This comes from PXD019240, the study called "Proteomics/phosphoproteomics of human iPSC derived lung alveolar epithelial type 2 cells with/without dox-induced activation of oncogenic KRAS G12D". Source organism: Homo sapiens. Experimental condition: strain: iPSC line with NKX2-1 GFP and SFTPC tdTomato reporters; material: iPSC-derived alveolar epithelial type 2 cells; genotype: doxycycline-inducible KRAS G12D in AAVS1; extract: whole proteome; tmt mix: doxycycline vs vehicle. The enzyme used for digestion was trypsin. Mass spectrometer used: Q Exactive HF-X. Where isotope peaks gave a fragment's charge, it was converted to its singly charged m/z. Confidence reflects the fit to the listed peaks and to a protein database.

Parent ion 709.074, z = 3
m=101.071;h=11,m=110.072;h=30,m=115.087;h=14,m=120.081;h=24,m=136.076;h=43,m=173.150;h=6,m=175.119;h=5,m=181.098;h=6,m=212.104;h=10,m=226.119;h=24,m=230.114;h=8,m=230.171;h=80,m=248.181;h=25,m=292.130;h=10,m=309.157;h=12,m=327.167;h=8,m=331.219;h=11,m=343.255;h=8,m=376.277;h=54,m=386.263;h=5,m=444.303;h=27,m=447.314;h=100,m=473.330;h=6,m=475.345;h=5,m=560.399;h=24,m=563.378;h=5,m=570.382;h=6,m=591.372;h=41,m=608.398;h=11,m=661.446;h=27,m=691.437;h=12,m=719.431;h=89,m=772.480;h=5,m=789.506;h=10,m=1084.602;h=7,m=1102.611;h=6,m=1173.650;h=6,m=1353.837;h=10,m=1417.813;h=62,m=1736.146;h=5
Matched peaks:
376.277	y(1)
447.314	y(2)
560.399	y(3)
661.446	y(4)
789.506	y(5)
331.219	b(1)
444.303	b(2)
591.372	b(3)
719.431	b(4)
1102.611	b(8)
1173.650	b(9)
772.480	y(5)-NH3
1084.602	b(8)-H2O
563.378	a(3)
691.437	a(4)
212.104	internal QT-H2O
226.119	internal QP
230.114	internal QT
292.130	internal YQ
309.157	internal PQT-H2O
327.167	internal PQT
101.071	immonium Q
120.081	immonium F
136.076	immonium Y
230.171	whole tag
Likeliest peptide: [TMT6plex]-TLFQPQTGAYQTLAK[TMT6plex], 0.99
Chemical formula: C92[13C]8H159N21[15N]2O27
Intensity explained: 76%
Bond coverage: 11 of 14
Taxon: Homo sapiens
Neutral mass: 2124.200 Da